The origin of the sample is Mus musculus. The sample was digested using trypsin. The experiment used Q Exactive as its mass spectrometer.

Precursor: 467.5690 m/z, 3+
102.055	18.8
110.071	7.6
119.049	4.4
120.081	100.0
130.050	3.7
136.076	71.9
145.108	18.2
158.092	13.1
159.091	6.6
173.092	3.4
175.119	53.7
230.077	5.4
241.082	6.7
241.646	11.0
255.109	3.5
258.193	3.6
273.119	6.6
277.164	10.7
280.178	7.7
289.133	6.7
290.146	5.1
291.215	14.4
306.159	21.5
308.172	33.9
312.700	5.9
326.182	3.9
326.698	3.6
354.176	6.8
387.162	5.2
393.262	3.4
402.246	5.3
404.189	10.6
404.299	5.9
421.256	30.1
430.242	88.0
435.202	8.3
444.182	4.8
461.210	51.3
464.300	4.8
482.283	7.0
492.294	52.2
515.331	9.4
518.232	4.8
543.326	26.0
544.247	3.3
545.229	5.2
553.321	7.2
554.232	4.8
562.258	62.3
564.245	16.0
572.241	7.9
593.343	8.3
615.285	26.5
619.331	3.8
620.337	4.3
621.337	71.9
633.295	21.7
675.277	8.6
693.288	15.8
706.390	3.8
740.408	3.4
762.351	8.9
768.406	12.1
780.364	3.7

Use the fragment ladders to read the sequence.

Precursor m/z = 467.5690, charge = 3+, neutral mass = 1399.685 Da.

y series, C-terminal residue first, counted from water plus a proton (19.018):
y1 175.119: +156.101 = R
y2 290.146: +115.027 = D
y3 404.189: +114.043 = N
y4 461.210: +57.021 = G
y5 562.258: +101.048 = T
y6 633.295: +71.037 = A
y7 780.364: +147.069 = F
Interval from the last y ion to the full peptide (MH+): 620.33 = a gap that this step does not resolve

b fragments, read from the N-terminus, starting with one proton (1.007):
b1 308.172: +307.165 = Y with the terminal +144.10
b2 421.256: +113.084 = L/I
b3 492.294: +71.038 = A
b4 621.337: +129.043 = E
b5 768.406: +147.069 = F

Match: (itraq4)-YLAEFATGNDR, calculated mass 1399.685 Da. Telling L from I takes more than these masses.

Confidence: high, 99%
Marked peaks: 175.119: y1; 290.146: y2; 404.189: y3; 461.210: y4; 562.258: y5; 633.295: y6; 780.364: y7; 308.172: b1; 421.256: b2; 492.294: b3; 621.337: b4; 768.406: b5; 158.092: y1-NH3; 273.119: y2-NH3; 387.162: y3-NH3; 444.182: y4-NH3; 544.247: y5-H2O; 545.229: y5-NH3; 615.285: y6-H2O; 762.351: y7-H2O; 280.178: a1; 393.262: a2; 464.300: a3; 593.343: a4; 740.408: a5; 173.092: AT internal; 230.077: ND internal; 102.055: imm. E; 120.081: imm. F; 136.076: imm. Y; 145.108: intact tag